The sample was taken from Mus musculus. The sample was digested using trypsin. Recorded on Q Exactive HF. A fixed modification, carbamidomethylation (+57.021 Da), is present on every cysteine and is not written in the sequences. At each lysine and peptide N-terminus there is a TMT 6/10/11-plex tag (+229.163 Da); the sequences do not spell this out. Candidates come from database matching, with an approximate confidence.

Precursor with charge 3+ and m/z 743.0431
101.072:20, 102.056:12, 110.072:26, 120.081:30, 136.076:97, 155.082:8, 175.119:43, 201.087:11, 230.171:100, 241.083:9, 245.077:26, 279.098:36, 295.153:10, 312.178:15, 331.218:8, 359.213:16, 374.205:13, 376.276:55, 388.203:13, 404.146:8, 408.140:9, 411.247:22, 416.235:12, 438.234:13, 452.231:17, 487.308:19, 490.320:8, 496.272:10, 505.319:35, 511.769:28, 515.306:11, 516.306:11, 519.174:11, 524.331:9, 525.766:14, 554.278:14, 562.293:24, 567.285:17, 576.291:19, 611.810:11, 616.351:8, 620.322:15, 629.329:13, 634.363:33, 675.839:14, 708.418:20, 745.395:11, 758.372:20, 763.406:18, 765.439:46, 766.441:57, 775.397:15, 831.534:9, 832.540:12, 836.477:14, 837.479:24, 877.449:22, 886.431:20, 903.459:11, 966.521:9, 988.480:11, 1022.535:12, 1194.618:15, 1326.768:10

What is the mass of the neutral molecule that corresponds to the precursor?
2226.107 Da, from (m/z − 1.00728) × 3.

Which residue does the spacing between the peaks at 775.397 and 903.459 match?
The interval measures 128.062 and matches glutamine (Q), residue mass 128.059.

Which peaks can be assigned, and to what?
376.276,y1+
505.319,y2+
634.363,y3+
763.406,y4+
877.449,y5+
359.213,b1+
775.397,b4+
388.203,b4++
903.459,b5+
452.231,b5++
525.766,b6++
576.291,b7++
611.810,b8++
675.839,b9++
487.308,y2-H2O+
616.351,y3-H2O+
745.395,y4-H2O+
988.480,y6-NH3+
629.329,b3-NH3+
758.372,b4-NH3+
886.431,b5-NH3+
567.285,b7-H2O++
331.218,a1+
101.072,imm(Q)
102.056,imm(E)
120.081,imm(F)
230.171,tag ion

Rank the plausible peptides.
ERMEQFTAQNEEEK (99%)